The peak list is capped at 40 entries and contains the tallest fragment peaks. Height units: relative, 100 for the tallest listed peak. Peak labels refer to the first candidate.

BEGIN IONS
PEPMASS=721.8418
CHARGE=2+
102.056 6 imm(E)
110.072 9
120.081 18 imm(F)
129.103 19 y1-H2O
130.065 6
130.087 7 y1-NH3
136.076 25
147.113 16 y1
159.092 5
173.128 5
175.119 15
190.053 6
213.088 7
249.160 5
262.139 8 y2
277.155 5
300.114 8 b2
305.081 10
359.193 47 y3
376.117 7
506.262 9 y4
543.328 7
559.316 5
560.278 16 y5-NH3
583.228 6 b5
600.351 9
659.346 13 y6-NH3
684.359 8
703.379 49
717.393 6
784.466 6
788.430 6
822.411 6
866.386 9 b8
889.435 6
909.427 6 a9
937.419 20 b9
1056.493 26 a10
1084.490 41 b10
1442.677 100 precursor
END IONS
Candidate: C(+39.99)RPGEPSVAFPDK, 0.75
Neutral mass: 1441.669 Da

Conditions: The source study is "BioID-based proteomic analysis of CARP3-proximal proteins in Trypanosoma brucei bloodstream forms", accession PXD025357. The specimen is from Trypanosoma brucei. Experimental condition: material: cells; time: bloodstream form. Cleaved with trypsin. The experiment used Q Exactive as its mass spectrometer. Processing: isotope clusters collapsed and converted to charge 1; other peaks left as measured.